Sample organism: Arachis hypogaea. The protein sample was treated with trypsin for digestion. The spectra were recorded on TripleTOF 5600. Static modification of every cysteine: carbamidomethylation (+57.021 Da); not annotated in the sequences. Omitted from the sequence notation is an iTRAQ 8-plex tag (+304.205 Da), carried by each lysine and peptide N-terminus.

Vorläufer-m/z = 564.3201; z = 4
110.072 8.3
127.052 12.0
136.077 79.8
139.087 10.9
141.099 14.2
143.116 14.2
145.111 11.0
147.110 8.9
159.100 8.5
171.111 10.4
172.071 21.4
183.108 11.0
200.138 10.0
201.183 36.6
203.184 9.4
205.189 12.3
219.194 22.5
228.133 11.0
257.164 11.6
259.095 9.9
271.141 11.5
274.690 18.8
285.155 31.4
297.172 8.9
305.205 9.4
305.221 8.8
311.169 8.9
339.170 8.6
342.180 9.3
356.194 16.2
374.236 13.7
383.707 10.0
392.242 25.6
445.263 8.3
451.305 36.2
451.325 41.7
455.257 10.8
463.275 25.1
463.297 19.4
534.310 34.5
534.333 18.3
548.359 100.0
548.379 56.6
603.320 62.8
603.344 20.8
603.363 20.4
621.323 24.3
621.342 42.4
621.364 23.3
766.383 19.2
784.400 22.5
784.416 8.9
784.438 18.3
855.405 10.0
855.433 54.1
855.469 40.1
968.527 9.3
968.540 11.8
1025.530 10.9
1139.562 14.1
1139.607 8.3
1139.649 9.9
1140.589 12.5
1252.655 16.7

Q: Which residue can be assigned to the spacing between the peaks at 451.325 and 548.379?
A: Spacing 97.054 -> proline (P), residue mass 97.053.

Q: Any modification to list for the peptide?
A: No, none to report.

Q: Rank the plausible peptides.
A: SAASYALGNIAVGNLPK - very high, 99%

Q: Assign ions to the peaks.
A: {"136.077": "imm. Y", "228.133": "AVG internal", "271.141": "VGN internal", "274.690": "y2++", "285.155": "LGN internal", "342.180": "AVGN internal", "356.194": "ALGN internal", "392.242": "b1", "445.263": "b2-H2O", "451.325": "y1", "463.275": "b2", "534.310": "b3", "548.379": "y2", "603.344": "b4-H2O", "621.342": "b4", "766.383": "b5-H2O", "784.416": "b5", "855.469": "b6", "968.540": "b7", "1025.530": "b8", "1139.607": "b9", "1252.655": "b10"}

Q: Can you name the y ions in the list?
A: y1 and y2.